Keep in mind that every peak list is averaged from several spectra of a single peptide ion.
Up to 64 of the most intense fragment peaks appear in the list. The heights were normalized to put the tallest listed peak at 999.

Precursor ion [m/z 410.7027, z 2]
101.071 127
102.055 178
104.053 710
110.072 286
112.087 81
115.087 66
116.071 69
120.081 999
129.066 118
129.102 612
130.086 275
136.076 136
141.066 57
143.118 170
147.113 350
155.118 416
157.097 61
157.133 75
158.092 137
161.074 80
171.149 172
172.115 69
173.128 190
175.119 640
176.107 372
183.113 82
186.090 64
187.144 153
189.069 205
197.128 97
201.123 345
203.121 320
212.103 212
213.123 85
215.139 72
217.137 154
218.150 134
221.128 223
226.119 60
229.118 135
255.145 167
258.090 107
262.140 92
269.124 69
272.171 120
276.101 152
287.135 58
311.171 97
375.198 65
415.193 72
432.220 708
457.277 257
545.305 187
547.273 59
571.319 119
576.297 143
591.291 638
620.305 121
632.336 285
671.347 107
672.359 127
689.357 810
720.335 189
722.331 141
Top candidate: MGSIGAER, probability 0.99
Bond coverage: 6 of 7 | Protein: HTH-type transcriptional regulator GntR (gntR, P0ACP5) | Protein's organism: Escherichia coli | Residues whose order the peaks leave open: A6-E7
Interpreted peaks: 689.357 is y7, 104.053 is M immonium, 432.220 is y4, 175.119 is y1, 632.336 is y6, 189.069 is b2, 545.305 is y5, 102.055 is E immonium, 276.101 is b3, 158.092 is y1-NH3, 671.347 is y7-H2O, 258.090 is b3-H2O, 112.087 is R-NH3 immonium, 161.074 is a2, 415.193 is y4-NH3, 375.198 is y3, 287.135 is y2-NH3

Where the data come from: Sampled organism(s): Escherichia coli. How were the ions fragmented? By HCD.